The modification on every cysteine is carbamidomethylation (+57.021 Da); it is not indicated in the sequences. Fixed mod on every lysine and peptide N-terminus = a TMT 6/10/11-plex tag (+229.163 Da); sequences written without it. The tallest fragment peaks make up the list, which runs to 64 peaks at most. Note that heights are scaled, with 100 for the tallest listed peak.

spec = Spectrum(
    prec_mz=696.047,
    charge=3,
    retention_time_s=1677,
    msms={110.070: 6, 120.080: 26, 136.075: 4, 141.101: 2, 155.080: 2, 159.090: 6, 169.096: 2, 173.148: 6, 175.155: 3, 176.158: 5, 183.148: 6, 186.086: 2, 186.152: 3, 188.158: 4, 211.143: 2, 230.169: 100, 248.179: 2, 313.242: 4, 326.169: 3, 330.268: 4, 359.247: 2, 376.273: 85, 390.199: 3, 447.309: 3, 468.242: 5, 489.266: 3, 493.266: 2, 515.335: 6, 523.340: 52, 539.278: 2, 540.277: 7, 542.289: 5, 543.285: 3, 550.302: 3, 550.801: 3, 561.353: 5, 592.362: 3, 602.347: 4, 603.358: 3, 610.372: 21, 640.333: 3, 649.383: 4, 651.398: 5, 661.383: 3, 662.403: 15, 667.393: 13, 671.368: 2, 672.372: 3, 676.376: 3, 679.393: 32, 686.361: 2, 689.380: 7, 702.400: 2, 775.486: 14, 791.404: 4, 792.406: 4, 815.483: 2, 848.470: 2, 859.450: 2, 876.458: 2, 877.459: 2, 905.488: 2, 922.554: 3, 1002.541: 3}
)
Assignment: CVLSWLPPLDDGGAK, confident, 99%
Backbone bonds with an ion: 9 of 14
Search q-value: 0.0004
Order not shown by the fragments: W5-L9
Labelled peaks:
y1: 376.27
y2: 447.31
y4: 561.35
y5: 676.38
y6: 791.40
b1: 390.20
b2: 489.27
b3: 602.35
b4: 689.38
y1-NH3: 359.25
b4-H2O: 671.37
a4: 661.38
int. GGA: 186.09
int. PLD: 326.17
immonium W: 159.09
whole tag: 230.17

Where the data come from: Enzyme used for proteolysis: trypsin. Fragmentation technique: HCD.